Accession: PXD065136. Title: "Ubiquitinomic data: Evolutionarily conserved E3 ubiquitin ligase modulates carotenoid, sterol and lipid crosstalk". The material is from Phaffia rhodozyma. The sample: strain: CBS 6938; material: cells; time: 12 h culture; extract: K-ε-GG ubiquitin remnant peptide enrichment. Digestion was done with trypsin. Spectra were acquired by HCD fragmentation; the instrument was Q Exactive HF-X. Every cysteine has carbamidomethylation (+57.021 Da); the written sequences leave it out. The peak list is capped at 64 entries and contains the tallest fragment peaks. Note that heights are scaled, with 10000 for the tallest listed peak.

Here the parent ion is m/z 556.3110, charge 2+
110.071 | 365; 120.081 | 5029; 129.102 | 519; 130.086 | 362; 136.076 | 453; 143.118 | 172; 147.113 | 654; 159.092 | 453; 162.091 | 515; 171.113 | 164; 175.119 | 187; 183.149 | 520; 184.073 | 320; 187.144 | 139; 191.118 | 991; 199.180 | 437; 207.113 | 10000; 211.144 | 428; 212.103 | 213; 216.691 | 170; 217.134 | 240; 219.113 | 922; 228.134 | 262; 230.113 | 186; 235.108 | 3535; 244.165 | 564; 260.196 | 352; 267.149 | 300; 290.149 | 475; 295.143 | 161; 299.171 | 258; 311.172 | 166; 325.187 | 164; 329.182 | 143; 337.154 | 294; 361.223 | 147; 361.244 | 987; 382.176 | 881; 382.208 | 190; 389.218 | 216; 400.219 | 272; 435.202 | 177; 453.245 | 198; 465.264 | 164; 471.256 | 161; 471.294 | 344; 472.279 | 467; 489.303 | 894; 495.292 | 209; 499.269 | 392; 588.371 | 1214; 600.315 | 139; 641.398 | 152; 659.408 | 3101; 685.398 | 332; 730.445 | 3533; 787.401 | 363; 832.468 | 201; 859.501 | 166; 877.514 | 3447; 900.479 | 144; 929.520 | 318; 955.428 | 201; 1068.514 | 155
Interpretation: SFFAAVQTLK, 0.99
Modified residues: none; Chemical formula: C53H82N12O14; Precursor mass error: +0.1 ppm; Bond coverage: 8 of 9; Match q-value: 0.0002; From protein: Phosphoribosylformylglycinamidine synthase (A0A0F7SFA4); Protein's organism: Phaffia rhodozyma
Peak labels: a2 at 207.113; F immonium at 120.081; b2 at 235.108; y7 at 730.445; y8 at 877.514; y6 at 659.408; y5 at 588.371; int. FA-CO at 191.118; y3 at 361.244; int. FA at 219.113; y4 at 489.303; b3 at 382.176; y1 at 147.113; y1-H2O at 129.102; int. FAA at 290.149; y4-NH3 at 472.279; y1-NH3 at 130.086; y2 at 260.196; y4-H2O at 471.294; int. FF-CO at 267.149; int. AVQT at 400.219; int. VQ at 228.134; int. AVQ at 299.171; int. FAAV at 389.218; int. QT-H2O at 212.103; int. QT at 230.113; b4-H2O at 435.202; int. AV-CO at 143.118; y8-H2O at 859.501; int. VQT-H2O at 311.172; int. AV at 171.113; int. FF at 295.143; y6-H2O at 641.398; int. VQT at 329.182